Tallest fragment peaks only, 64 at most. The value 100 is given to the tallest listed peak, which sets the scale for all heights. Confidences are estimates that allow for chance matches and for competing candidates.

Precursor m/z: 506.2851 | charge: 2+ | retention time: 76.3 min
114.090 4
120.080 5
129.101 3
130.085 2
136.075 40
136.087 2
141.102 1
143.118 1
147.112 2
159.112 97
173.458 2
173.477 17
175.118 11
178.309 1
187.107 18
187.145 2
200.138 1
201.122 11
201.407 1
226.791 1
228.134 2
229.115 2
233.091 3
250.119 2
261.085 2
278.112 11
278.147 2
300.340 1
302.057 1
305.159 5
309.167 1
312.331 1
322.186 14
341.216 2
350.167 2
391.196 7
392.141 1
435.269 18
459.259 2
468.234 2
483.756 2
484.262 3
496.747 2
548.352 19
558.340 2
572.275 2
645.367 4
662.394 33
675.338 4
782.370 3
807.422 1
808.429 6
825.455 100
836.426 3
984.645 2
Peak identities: y1 +R (175.118); y2 +F (322.186); y3 +L (435.269); y4 +L (548.352); y5 +N (662.394); y6 +Y (825.455); b2 +SV (187.107); b3 +Y (350.167); y2-NH3 (305.159); y5-NH3 (645.367); y6-NH3 (808.429); a2 (159.112); int NL-CO (200.138); int NL (228.134); int YN-CO (250.119); int YN (278.112); int NLL (341.216); int YNL (391.196); immonium F (120.080); immonium Y (136.075)
Best candidate: SVYNLLFR, 99%
Mods: none | Formula: C48H74N12O12 | Theoretical neutral mass: 1010.5549 Da | Backbone bonds with an ion: 6 of 7 | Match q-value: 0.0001 | Organism: Labeo rohita | Neutral mass: 1010.556 Da | Residues the ladder does not order: S1-V2

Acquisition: Organism of origin: Labeo rohita. Sample conditions: material: intestine tissue; treatment: vehicle (PBS injection); time: 48 hours post infection. Enzyme: trypsin. Fragmentation was carried out by HCD, with Orbitrap Fusion as the instrument.